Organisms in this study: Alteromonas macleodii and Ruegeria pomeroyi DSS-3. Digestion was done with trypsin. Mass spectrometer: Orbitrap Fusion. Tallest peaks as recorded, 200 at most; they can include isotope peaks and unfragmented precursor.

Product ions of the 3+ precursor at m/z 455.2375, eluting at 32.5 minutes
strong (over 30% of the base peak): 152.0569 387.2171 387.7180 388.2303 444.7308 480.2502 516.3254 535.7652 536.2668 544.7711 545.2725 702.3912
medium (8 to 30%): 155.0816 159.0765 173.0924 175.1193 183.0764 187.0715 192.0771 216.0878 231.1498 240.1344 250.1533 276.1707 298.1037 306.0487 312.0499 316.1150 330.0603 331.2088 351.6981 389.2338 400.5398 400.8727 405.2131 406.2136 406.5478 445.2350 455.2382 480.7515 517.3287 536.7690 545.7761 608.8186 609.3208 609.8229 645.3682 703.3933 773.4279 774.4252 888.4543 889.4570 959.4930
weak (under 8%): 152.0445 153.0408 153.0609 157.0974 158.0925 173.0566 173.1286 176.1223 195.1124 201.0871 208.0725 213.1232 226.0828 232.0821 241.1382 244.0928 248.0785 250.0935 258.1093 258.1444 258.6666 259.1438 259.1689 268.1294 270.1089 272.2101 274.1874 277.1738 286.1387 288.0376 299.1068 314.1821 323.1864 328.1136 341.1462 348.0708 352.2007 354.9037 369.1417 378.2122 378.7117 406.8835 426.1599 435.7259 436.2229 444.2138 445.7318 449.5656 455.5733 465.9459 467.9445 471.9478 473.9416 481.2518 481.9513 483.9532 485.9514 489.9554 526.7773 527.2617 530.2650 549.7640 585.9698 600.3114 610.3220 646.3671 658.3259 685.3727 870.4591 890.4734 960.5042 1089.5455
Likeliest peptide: FKEADAGEKGGVR
Confidence in the match: 0.99
Formula: C58H94N18O20 | Intensity explained: 77% | Bonds covered: 12 of 12 | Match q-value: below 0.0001 | Protein: Succinate--CoA ligase [ADP-forming] subunit beta (sucC, Q5LXC4) | Location: 59-71 | Organism: Ruegeria pomeroyi | Residues the ladder does not order: none
Fragment ions: int GV = 157.0974; y1-NH3 = 158.0925; int AD-CO = 159.0765; int EA-CO = 173.0924; y1 = 175.1193; y1 iso1 = 176.1223; int EA-H2O = 183.0764; int AD = 187.0715; int EA = 201.0871; int KE-H2O = 240.1344; int KE-H2O iso1 = 241.1382; int DAG = 244.0928; y5-NH3++ = 250.1533; int ADA = 258.1093; int KE = 258.1444; y5++ = 258.6666; b2-NH3 = 259.1438; y5++ iso1 = 259.1689; y2 = 274.1874; b2 = 276.1707; b2 iso1 = 277.1738; int EAD-H2O = 298.1037; int EAD-H2O iso1 = 299.1068; y3-NH3 = 314.1821; int EAD = 316.1150; y6++ = 323.1864; y3 = 331.2088; y7++ = 351.6981; y7++ iso1 = 352.2007; y8-H2O++ = 378.2122; y8-H2O++ iso1 = 378.7117; y8++ = 387.2171; y8++ iso1 = 387.7180; y4 = 388.2303; y4 iso1 = 389.2338; b3 = 405.2131; y12+++ = 406.2136; y12+++ iso1 = 406.5478; y12+++ iso2 = 406.8835; y9-H2O++ = 435.7259; y9++ = 444.7308; y9++ iso1 = 445.2350; precursor-NH3+++ = 449.5656; precursor+++ = 455.2382; precursor+++ iso1 = 455.5733; y10++ = 480.2502; y10++ iso1 = 480.7515; y10++ iso2 = 481.2518; y5 = 516.3254; y5 iso1 = 517.3287; y11-H2O++ = 535.7652; y11-H2O++ iso1 = 536.2668; y11-H2O++ iso2 = 536.7690; y11++ = 544.7711; y11++ iso1 = 545.2725; y11++ iso2 = 545.7761; y12++ = 608.8186; y12++ iso1 = 609.3208; y12++ iso2 = 609.8229; y12++ iso3 = 610.3220; y6 = 645.3682; y6 iso1 = 646.3671; y7 = 702.3912; y7 iso1 = 703.3933; y8 = 773.4279; y8 iso1 = 774.4252; y9 = 888.4543; y9 iso1 = 889.4570; y10 = 959.4930; y10 iso1 = 960.5042